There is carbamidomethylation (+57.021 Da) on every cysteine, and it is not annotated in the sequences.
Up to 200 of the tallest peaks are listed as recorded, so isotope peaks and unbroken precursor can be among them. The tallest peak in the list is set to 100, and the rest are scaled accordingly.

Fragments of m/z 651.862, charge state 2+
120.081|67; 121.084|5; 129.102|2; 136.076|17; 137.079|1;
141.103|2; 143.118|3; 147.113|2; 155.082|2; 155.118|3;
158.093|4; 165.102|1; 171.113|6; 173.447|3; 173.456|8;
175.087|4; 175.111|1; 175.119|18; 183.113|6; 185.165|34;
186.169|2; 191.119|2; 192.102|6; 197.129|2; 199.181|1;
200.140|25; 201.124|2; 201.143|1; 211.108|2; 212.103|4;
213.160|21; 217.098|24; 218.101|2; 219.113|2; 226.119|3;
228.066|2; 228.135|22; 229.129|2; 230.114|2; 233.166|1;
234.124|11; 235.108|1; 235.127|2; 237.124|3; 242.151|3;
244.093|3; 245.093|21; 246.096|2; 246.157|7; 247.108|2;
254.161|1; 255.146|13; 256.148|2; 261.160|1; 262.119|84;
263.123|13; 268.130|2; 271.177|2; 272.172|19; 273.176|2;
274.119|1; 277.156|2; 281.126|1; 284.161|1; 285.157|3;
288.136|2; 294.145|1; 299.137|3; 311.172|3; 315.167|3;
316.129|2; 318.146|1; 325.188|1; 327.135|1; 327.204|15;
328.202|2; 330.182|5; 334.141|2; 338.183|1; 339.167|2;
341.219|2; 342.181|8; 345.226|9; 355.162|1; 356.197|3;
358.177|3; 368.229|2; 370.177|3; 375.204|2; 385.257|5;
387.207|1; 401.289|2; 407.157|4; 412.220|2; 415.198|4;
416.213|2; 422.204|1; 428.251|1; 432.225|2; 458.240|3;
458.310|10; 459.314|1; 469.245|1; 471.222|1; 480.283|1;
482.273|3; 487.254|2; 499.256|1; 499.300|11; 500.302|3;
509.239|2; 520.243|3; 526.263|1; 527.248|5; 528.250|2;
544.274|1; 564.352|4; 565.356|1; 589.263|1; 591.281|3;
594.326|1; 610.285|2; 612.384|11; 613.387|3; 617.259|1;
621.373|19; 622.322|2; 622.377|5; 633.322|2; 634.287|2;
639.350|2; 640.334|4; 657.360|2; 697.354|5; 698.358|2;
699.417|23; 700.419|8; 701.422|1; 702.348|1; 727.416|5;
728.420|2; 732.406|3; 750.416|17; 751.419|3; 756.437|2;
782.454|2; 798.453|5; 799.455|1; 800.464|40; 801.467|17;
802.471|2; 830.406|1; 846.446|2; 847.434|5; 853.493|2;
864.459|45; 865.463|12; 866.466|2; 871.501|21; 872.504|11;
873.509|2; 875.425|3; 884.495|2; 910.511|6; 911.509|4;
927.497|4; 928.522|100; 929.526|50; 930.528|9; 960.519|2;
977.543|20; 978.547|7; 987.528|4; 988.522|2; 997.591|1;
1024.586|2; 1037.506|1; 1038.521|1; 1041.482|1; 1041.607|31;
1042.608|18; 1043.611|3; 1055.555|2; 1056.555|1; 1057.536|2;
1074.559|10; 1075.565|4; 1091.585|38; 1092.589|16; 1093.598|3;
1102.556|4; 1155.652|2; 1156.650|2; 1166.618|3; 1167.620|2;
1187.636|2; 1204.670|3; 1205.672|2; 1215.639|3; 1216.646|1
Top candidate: FNIGATSINLPR (very high)
PTMs: none
Calculated monoisotopic mass: 1301.7092 Da
Intensity explained: 56%
Residues the ladder does not order: none
Interpreted peaks:
- immonium F, 120.081
- immonium F iso1, 121.084
- int. IG-CO, 143.118
- y1-NH3, 158.093
- int. IG, 171.113
- y1, 175.119
- int. SI-H2O, 183.113
- int. NI-CO, 200.140
- int. SI, 201.124
- int. NI-CO iso1, 201.143
- int. GAT-H2O, 212.103
- int. NI, 228.135
- int. GAT, 230.114
- a2, 234.124
- a2 iso1, 235.127
- int. IGA, 242.151
- b2-NH3, 245.093
- b2-NH3 iso1, 246.096
- y2-H2O, 254.161
- y2-NH3, 255.146
- y2-NH3 iso1, 256.148
- b2, 262.119
- b2 iso1, 263.123
- y2, 272.172
- y2 iso1, 273.176
- int. NIG, 285.157
- int. SIN, 315.167
- int. NLP, 325.188
- int. INL, 341.219
- b3-NH3, 358.177
- y3-NH3, 368.229
- b3, 375.204
- y3, 385.257
- b4-NH3, 415.198
- int. TSIN, 416.213
- int. SINL, 428.251
- b4, 432.225
- y4-NH3, 482.273
- y4, 499.300
- y4 iso1, 500.302
- y5, 612.384
- y5 iso1, 613.387
- y6, 699.417
- y6 iso1, 700.419
- y6 iso2, 701.422
- y7-H2O, 782.454
- y7, 800.464
- y7 iso1, 801.467
- y7 iso2, 802.471
- y8-H2O, 853.493
- y8, 871.501
- y8 iso1, 872.504
- y8 iso2, 873.509
- y9-H2O, 910.511
- y9-H2O iso1, 911.509
- y9, 928.522
- y9 iso1, 929.526
- y9 iso2, 930.528
- y10-NH3, 1024.586
- y10, 1041.607
- y10 iso1, 1042.608
- y10 iso2, 1043.611
- y11, 1155.652
- y11 iso1, 1156.650
Looks chimeric with: VLNLNEYIVAR (2+), giving b2 213.160, y2 246.157, b3 327.204, y3 345.226, y4 458.310, y5 621.373, y6 750.416, y7 864.459, y8 977.543, y9 1091.585, y10 1204.670

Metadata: The analysed material came from Fusobacterium nucleatum subsp. nucleatum ATCC 23726. Recorded for this sample: strain: ATCC 23726; material: cells; genome: NZ_CP028109.1. Proteins were cut into peptides with trypsin. Fragment spectra were generated by HCD and measured on Orbitrap Fusion.